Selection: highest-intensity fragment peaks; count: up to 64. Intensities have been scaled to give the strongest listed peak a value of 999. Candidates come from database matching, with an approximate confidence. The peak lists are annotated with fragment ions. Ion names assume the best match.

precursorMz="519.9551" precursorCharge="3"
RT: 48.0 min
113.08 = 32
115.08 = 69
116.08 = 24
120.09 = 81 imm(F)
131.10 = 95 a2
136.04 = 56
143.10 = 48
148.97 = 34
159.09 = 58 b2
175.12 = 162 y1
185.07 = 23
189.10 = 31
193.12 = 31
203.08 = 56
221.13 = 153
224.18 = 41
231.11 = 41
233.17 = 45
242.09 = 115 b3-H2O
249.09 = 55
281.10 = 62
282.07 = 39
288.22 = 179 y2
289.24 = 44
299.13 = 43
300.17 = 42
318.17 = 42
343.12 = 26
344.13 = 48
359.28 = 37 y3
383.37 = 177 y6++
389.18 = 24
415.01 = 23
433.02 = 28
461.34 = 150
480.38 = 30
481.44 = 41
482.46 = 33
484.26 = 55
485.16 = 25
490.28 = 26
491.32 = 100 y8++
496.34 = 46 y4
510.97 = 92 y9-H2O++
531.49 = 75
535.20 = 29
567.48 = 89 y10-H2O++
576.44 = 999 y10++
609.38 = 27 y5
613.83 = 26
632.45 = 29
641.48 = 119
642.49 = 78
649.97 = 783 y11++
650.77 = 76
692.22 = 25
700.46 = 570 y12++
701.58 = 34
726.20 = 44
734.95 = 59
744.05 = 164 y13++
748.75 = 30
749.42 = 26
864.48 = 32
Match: ASTFLGTDRIHAIR (99%)
Elemental formula: C68H112N22O20; Calculated monoisotopic mass: 1556.8423 Da; Precursor mass error: +0.7 ppm; Intensity explained: 63%; Bonds covered: 11 of 13; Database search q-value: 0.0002

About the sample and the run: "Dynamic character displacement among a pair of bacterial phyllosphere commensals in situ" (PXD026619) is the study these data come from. The study covers Rhizobium sp. Leaf68 and Sphingomonas sp. Leaf257. The protein sample was treated with trypsin for digestion. How were the spectra acquired? On Orbitrap Fusion, using HCD. Fragments were measured at unit resolution, so match them within 0.5 m/z.